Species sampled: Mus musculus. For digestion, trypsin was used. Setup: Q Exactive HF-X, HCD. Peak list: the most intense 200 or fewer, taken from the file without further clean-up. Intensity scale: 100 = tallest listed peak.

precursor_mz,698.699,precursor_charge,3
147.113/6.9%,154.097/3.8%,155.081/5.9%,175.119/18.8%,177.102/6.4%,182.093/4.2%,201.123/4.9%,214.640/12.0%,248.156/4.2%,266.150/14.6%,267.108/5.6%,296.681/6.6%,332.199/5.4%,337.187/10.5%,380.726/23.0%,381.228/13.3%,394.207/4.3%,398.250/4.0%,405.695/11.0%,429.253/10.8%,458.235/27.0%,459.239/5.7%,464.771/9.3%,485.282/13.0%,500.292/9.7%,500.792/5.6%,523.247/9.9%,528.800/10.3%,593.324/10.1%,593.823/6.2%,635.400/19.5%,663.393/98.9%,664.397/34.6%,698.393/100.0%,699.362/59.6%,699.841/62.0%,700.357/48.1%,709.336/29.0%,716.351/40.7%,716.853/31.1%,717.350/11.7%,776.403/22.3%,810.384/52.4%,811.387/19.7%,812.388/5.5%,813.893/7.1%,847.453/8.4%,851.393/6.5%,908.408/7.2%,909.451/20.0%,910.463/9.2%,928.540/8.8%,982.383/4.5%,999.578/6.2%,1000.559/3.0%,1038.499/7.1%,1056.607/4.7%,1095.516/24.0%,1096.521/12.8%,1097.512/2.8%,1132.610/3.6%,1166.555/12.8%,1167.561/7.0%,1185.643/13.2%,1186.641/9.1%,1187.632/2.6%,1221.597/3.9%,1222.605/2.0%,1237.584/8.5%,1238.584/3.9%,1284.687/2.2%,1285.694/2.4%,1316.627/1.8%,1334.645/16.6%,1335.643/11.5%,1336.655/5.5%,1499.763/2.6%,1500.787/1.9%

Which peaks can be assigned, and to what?
175.12	y1 +R
458.24	y4 +PGE
709.34	y7 +GGH
810.38	y8 +T
405.70	y8++
909.45	y9 +V
1038.50	y10 +E
1095.52	y11 +G
1166.56	y12 +A
1237.58	y13 +A
1334.65	y14 +P
716.35	y15++ +P
398.25	b4
248.16	b5++ +P
296.68	b6++ +P
663.39	b7 +A
332.20	b7++
380.73	b8++ +P
429.25	b9++ +P
928.54	b10 +A
464.77	b10++
999.58	b11 +A
500.29	b11++
528.80	b12++ +G
1185.64	b13 +E
593.32	b13++
1316.63	y14-H2O
635.40	a7
155.08	internal PG
201.12	internal VT
266.15	internal APP
337.19	internal APPA
394.21	internal PPAAG
523.25	internal PPAAGE
381.23	b8++ 13C
459.24	y4 13C
500.79	b11++ 13C
593.82	b13++ 13C
664.40	b7 13C
716.85	y15++ 13C
717.35	y15++ 13C2
811.39	y8 13C
812.39	y8 13C2
1096.52	y11 13C
1167.56	y12 13C
1186.64	b13 13C
1238.58	y13 13C
1335.64	y14 13C
1336.66	y14 13C2

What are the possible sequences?
GLRAPPAPPAAGEVTGGHPGER [99%]

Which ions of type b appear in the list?
b4, b5, b6, b7, b8, b9, b10, b11, b12 and b13.

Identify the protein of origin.
Inner nuclear membrane protein Man1 (Lemd3, Q9WU40), residues 169 to 190.

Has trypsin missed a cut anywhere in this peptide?
1, namely after R3.